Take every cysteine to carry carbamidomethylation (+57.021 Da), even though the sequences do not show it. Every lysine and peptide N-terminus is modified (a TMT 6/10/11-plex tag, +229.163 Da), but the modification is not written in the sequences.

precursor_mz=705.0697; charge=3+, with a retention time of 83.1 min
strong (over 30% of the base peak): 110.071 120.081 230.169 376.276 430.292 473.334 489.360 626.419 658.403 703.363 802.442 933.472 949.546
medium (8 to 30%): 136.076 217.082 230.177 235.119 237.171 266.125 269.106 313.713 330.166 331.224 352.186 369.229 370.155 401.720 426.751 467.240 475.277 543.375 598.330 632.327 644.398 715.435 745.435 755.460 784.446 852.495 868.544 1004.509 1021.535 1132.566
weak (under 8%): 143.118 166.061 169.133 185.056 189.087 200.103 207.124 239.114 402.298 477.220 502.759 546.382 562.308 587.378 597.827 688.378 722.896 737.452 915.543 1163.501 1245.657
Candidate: LCEAVMAQILEHLK
Conf.: 0.99
Modifications: only the fixed ones
Theoretical neutral mass: 2112.1841 Da
Error: +1.5 ppm
Share of listed intensity explained: 44%
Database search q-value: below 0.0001
From protein: VPS35 endosomal protein-sorting factor-like (Vps35l, Q8BWQ6)
Measured neutral mass: 2112.187 Da
Order not shown by the fragments: L1-E3, V5-M6
Matched peaks: H immonium at 110.07; y1 at 376.28; y2 at 489.36; b4 at 703.36; y3 at 626.42; b6 at 933.47; intact tag at 230.17; y4 at 755.46; y5 at 868.54; b8 at 1132.57; b7 at 1004.51; y3++ at 313.71; b3 at 632.33; y4-H2O++ at 369.23; y4-H2O at 737.45; b9 at 1245.66; internal AQ at 200.10

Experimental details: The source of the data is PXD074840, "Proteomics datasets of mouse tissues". Sample: Mus musculus. Conditions of this sample: strain: C57BL/6N; sex: male and female mixed in TMT set. Digest: trypsin. Mass spectrometer: Orbitrap Exploris 240. Fragmentation method: HCD.